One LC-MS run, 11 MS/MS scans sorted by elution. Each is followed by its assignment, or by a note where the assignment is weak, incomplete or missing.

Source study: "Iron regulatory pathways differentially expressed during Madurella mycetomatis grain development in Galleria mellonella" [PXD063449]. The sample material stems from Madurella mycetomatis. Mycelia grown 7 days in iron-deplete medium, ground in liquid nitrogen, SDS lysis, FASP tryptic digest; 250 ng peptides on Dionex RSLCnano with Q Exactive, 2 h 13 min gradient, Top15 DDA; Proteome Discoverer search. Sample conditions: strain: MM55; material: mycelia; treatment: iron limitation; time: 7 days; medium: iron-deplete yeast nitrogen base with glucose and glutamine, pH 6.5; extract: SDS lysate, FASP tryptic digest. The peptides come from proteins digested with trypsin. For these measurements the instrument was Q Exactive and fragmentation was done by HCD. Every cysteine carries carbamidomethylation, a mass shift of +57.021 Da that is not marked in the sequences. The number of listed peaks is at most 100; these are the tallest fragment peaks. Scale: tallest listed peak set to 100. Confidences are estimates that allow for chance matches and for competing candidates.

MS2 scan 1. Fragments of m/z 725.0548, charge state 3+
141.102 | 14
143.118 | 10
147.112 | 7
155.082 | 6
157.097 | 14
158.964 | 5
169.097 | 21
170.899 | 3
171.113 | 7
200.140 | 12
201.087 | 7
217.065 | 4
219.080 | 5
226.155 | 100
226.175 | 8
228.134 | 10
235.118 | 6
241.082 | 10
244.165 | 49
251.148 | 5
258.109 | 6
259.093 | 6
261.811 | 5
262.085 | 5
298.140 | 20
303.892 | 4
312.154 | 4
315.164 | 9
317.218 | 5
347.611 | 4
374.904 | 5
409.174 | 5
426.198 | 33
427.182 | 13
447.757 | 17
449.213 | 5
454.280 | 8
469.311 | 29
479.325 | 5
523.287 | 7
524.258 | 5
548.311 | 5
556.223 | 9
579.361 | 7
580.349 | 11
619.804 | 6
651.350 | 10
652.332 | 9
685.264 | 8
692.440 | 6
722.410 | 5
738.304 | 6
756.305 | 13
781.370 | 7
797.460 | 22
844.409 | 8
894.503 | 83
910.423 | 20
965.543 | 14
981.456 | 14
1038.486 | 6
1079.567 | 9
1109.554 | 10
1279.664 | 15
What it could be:
#1 VAKPKPAEEEEAPAEQPKPK, probable, 90%
Mods: none
Measured neutral mass: 2172.143 Da
Stretches of unproven order: V1-A2, K3-A7, A14-Q16, P17-K18
Peaks accounted for:
- y2-H2O, 226.155
- y8, 894.503
- y2, 244.165
- int PAEQ, 426.198
- y4, 469.311
- y7, 797.460
- int PAE, 298.140
- y8(2+), 447.757
- b12, 1279.664
- y9, 965.543
- b3-H2O(2+), 141.102
- int PAEE, 427.182
- y5-NH3, 580.349
- a2, 143.118
- int PAEQPK, 651.350
- int PAEEE, 556.223
- int PKPAEE, 652.332
- b10, 1079.567
- b16-NH3(2+), 844.409
- int PAEEEE, 685.264
- b2, 171.113
- int PKPAE, 523.287
- y1, 147.112
- b7, 692.440

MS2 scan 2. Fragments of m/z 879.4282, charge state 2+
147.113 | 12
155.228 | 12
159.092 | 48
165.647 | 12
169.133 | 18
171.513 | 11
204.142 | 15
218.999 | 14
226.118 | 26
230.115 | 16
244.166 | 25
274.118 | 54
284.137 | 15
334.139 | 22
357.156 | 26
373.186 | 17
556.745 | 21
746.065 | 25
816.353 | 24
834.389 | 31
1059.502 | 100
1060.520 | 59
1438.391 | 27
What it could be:
#1 WSTQPVPQFGEEQPK, probable, 90%
Mods: none
Measured neutral mass: 1756.842 Da
Stretches of unproven order: W1-S2, T3-V6, P7-Q8, F9-Q13
Peaks accounted for:
- y9, 1059.502
- b2, 274.118
- imm(W), 159.092
- y7, 834.389
- b3-H2O, 357.156
- int QP, 226.118
- y2, 244.166
- int FGE, 334.139
- int PQF, 373.186
- int TQ, 230.115
- y1, 147.113

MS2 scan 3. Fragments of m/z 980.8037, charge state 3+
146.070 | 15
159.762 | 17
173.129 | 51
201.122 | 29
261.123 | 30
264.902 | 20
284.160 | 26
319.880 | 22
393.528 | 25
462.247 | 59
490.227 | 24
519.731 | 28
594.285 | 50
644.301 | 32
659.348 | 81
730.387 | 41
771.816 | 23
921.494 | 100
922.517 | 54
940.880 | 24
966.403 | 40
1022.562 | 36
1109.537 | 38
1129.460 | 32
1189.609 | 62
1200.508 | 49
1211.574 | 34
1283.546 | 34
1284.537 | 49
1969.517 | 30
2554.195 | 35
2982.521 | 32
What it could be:
#1 LVHDEPDCYATVTVSTETPYQTATIK via the M+1 peak, possible, 60%
#2 something else, possible, 40%
Measured neutral mass: 2939.389 Da (M+1 peak)
Peaks accounted for:
- y8, 921.494
- b5, 594.285
- b10, 1200.508
- b8, 966.403
- y9, 1022.562
- b11-H2O, 1283.546
- b9, 1129.460
- int TPYQ, 490.227

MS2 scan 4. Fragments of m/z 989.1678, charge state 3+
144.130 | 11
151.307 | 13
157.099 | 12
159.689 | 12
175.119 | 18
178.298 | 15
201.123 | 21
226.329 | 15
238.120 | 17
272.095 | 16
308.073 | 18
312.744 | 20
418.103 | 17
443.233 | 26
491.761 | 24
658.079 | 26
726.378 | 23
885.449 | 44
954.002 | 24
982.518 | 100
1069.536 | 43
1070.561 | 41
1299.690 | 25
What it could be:
#1 TTPSAPPVTSPFPGQTSLQSPPPAGPYQR via the M+2 peak, possible, 55%
#2 something else, possible, 45%
Measured neutral mass: 2964.482 Da (M+2 peak)
Peaks accounted for:
- y9, 982.518
- y8, 885.449
- y10, 1069.536
- y8(2+), 443.233
- y9(2+), 491.761
- int VT, 201.123
- y1, 175.119

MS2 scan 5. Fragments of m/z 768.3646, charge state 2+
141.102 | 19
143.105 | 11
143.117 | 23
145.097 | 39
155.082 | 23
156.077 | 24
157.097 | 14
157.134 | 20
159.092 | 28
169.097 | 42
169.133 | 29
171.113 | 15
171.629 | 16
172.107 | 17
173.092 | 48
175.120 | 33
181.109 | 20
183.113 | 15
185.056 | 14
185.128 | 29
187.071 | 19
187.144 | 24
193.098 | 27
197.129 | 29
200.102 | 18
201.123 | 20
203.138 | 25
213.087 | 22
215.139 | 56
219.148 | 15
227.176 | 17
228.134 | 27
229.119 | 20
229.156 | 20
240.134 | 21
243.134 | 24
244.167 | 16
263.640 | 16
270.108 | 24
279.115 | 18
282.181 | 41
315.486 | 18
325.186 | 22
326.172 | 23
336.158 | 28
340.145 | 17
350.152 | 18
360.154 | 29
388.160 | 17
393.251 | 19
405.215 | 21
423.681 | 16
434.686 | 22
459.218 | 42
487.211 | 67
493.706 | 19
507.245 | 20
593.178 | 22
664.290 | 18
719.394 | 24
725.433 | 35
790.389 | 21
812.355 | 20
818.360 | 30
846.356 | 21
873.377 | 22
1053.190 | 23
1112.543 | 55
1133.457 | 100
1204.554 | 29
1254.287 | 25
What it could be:
#1 FMAHPDFTEGVTAL, possible, 60%
#2 something else, possible, 40%
Measured neutral mass: 1534.715 Da
Peaks accounted for:
- b10, 1133.457
- b4, 487.211
- a4, 459.218
- a7, 818.360
- y2-H2O, 185.128
- y2, 203.138
- b7, 846.356
- b3, 350.152
- b2, 279.115
- b7(2+), 423.681

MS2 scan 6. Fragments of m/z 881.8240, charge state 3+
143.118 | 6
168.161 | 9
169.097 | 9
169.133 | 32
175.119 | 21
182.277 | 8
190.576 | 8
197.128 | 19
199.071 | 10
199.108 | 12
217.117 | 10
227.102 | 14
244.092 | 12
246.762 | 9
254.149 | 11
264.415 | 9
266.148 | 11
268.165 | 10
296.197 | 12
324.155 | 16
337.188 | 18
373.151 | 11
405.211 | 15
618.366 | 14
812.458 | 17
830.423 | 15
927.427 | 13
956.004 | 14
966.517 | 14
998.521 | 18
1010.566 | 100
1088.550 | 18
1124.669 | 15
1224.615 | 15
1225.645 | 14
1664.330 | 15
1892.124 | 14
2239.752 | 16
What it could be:
#1 EPPVAPAPAPAPEPVVLPTPPASSVVR via the M+1 peak, probable, 90%
Mods: none
Measured neutral mass: 2642.450 Da (M+1 peak)
Stretches of unproven order: E1-P2, V4-A11, P12-E13, P14-L17, P18-T19, A22-V26
Peaks accounted for:
- y10, 1010.566
- y1, 175.119
- b11, 998.521
- int APAP, 337.188
- y8, 812.458
- b3, 324.155
- b4-H2O, 405.211
- b13, 1224.615
- y6, 618.366
- b2, 227.102
- int PVV, 296.197
- a2, 199.108
- int PAP, 266.148
- int PVA, 268.165

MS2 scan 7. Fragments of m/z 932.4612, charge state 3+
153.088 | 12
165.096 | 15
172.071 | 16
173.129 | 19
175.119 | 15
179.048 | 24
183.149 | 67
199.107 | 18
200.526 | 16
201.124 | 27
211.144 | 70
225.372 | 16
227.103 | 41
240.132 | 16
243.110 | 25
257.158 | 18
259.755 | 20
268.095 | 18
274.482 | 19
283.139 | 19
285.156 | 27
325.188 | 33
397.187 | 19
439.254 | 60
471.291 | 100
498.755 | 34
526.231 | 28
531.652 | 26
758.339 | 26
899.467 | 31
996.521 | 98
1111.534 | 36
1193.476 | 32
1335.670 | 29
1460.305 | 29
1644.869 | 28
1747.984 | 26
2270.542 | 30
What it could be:
#1 GNLYMNQAEIPEPLIDPANNEPVQK via the M+1 peak, probable, 85%
#2 something else, unlikely, 15%
Mods: none
Measured neutral mass: 2794.362 Da (M+1 peak)
Stretches of unproven order: G1-N2, Y4-I15, A18-E21, P22-K25
Peaks accounted for:
- y4, 471.291
- y9, 996.521
- int PLID, 439.254
- y10, 1111.534
- y9(2+), 498.755
- int PVQ, 325.188
- y8, 899.467
- b3, 285.156
- int PAN, 283.139
- a3, 257.158
- b2, 172.071

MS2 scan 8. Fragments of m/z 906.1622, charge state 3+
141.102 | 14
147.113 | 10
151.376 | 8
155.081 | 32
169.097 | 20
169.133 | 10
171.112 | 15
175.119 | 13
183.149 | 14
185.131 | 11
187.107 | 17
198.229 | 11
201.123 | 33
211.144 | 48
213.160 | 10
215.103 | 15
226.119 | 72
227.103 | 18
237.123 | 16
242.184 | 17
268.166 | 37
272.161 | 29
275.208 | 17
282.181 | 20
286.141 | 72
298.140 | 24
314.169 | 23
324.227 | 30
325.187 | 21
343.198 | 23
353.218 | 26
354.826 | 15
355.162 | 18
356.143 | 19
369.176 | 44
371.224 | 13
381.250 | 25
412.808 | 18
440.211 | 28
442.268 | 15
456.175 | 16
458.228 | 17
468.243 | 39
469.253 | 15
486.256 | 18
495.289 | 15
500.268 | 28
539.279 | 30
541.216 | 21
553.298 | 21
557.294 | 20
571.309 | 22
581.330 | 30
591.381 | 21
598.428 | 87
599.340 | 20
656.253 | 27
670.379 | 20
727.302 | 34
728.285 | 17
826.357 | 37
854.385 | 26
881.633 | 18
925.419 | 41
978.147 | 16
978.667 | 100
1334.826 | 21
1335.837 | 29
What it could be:
#1 APEEGGADVVIIDDPQMPGLIPLIKK via the M+1 peak, confident, 99%
Mods: none
Measured neutral mass: 2715.465 Da (M+1 peak)
Stretches of unproven order: A1-P2, E4-V9, I11-D14, P15-M17, P18-G19, P22-I24
Peaks accounted for:
- y9, 978.667
- y5, 598.428
- int ADV, 286.141
- b10, 925.419
- b9, 826.357
- int PGL, 268.166
- int LIP, 324.227
- y12+i, 1335.837
- int PGLI, 381.250
- b3, 298.140
- int DVV, 314.169
- y12, 1334.826
- b2, 169.097
- int PEE, 356.143
- y7(2+), 412.808
- y2, 275.208
- int DDPQ, 456.175
- a2, 141.102
- y1, 147.113

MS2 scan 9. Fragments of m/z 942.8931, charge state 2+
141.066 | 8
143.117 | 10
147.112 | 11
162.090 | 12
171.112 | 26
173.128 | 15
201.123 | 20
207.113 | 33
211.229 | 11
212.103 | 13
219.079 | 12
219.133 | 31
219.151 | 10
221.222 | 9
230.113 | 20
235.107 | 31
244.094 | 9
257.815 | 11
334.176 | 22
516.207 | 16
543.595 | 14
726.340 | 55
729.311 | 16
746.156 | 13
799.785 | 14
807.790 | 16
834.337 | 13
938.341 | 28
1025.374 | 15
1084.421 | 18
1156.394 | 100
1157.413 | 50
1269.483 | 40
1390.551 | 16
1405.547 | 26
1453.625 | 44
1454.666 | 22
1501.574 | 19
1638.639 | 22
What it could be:
#1 MSFCDDREDIYSFSL, probable, 85%
#2 something else, unlikely, 15%
Mods: only the fixed ones
Measured neutral mass: 1883.772 Da
Stretches of unproven order: M1-S2, F3-D9, Y11-F13, S14-L15
Peaks accounted for:
- b9, 1156.394
- b10, 1269.483
- y2, 219.133
- y2-H2O, 201.123
- b12-H2O, 1501.574
- int DDRE, 516.207
- b2, 219.079

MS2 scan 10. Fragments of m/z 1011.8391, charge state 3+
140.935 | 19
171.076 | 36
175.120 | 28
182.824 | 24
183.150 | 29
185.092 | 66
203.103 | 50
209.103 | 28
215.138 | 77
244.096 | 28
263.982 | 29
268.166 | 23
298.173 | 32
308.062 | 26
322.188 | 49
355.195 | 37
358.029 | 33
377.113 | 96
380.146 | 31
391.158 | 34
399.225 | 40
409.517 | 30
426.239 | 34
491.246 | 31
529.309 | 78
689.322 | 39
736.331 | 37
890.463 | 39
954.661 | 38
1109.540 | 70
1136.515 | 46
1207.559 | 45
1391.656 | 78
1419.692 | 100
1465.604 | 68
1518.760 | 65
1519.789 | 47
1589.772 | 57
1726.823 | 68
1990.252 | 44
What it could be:
#1 TTITSEAINEFVHAVGNTGEAFVDRPEK via the M+1 peak, probable, 90%
Mods: none
Measured neutral mass: 3032.495 Da (M+1 peak)
Stretches of unproven order: I3-V12, G16-A21, F22-D24, R25-K28
Peaks accounted for:
- y13, 1419.692
- y4, 529.309
- y16, 1726.823
- b2-H2O, 185.092
- y14, 1518.760
- y15, 1589.772
- b2, 203.103
- b4-H2O, 399.225
- y7, 890.463
- y3-H2O, 355.195
- b3-H2O, 298.173

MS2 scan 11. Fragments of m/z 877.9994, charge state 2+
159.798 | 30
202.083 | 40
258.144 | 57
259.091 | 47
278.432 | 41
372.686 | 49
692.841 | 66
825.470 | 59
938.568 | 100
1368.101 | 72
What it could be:
#1 SGLIKPQTLIEELSNL, possible, 60%
#2 something else, possible, 40%
Measured neutral mass: 1753.984 Da
Peaks accounted for:
- b9, 938.568
- b8, 825.470
- b3, 258.144